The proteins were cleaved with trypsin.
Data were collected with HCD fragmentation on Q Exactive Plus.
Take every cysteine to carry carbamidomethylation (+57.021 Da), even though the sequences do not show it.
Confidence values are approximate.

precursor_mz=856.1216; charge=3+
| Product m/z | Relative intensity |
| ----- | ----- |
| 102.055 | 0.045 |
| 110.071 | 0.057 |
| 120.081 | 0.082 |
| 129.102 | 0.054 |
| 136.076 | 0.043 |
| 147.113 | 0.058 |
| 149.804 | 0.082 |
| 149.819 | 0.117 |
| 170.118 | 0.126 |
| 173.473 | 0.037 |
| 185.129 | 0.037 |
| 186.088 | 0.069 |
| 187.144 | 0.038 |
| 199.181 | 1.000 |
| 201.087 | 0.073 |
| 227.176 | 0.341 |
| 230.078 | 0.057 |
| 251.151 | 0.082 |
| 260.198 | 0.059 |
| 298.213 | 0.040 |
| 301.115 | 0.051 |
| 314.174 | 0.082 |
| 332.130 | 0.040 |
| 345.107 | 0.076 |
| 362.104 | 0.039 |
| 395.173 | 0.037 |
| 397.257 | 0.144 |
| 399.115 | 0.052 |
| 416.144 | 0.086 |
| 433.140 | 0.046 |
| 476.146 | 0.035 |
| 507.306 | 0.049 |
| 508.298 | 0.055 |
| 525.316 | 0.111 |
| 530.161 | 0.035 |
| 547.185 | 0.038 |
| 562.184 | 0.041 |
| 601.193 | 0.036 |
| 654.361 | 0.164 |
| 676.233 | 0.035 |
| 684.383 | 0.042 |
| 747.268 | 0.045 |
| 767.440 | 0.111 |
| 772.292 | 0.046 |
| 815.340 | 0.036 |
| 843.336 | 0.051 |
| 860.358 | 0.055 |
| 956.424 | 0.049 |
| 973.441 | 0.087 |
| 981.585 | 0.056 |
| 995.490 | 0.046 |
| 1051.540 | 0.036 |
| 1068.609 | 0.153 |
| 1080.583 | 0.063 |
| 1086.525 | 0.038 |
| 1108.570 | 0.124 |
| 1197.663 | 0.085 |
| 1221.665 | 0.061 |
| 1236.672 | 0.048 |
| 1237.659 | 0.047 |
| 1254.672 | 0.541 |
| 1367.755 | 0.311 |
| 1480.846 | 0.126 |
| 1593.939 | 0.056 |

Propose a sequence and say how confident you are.
LIANDDMAELLLGESK[hydroxyisobutyryl]LEQHLK 90%

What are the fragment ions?
102.055: Imm-E, 110.071: Imm-H, 129.102: y1-H2O, 147.113: y1, 185.129: IA internal, 186.088: AN internal, 199.181: a2, 201.087: AE internal, 227.176: b2, 230.078: ND internal, 251.151: HL internal, 260.198: y2, 298.213: b3, 301.115: AND internal, 314.174: AEL internal, 332.130: MAE internal, 345.107: NDD internal, 362.104: DDM internal, 397.257: y3, 416.144: ANDD internal, 433.140: DDMA internal, 476.146: NDDM internal, 507.306: y4-H2O, 525.316: y4, 654.361: y5, 684.383: y11(2+), 767.440: y6, 973.441: b9, 981.585: y7, 1068.609: y8, 1086.525: b10, 1197.663: y9, 1236.672: y10-H2O, 1237.659: y10-NH3, 1254.672: y10, 1367.755: y11, 1480.846: y12, 1593.939: y13

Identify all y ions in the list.
y1, y2, y3, y4, y5, y6, y7, y8, y9, y10, y11, y12 and y13.